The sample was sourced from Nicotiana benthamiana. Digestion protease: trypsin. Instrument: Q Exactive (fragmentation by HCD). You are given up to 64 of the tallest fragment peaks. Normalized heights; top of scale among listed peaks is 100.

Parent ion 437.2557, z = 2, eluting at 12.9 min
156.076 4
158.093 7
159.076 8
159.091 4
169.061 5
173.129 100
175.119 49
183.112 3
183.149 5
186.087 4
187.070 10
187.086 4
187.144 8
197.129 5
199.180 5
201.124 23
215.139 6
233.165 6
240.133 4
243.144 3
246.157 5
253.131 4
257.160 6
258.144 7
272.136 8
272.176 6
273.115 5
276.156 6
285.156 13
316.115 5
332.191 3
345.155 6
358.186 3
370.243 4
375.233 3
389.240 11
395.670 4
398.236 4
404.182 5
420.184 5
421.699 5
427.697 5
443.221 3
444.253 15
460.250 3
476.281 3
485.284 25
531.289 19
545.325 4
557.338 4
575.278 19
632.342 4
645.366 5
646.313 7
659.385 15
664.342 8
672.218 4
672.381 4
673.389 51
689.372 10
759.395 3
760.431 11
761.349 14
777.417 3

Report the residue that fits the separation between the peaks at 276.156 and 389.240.
That is a gap of 113.084, so it matches leucine or isoleucine (L/I) (residue mass 113.084).

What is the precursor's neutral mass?
In daltons, 872.497, from (m/z − 1.00728) × 2.

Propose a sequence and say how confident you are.
1) TVGAGVIQ(deam)K (fairly high)

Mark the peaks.
ion	m/z
a2	173.129
b2-H2O	183.112
internal GAG	186.087
b2	201.124
b3-H2O	240.133
b3	258.144
y2	276.156
internal VGAG	285.156
y3	389.240
y5	545.325
y7	673.389

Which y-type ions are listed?
y2, y3, y5 and y7.

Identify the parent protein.
Elongation factor TuA, chloroplastic (TUFA, Q40450, Nicotiana sylvestris), residues 467 to 475; number of other genes with the same peptide: 4.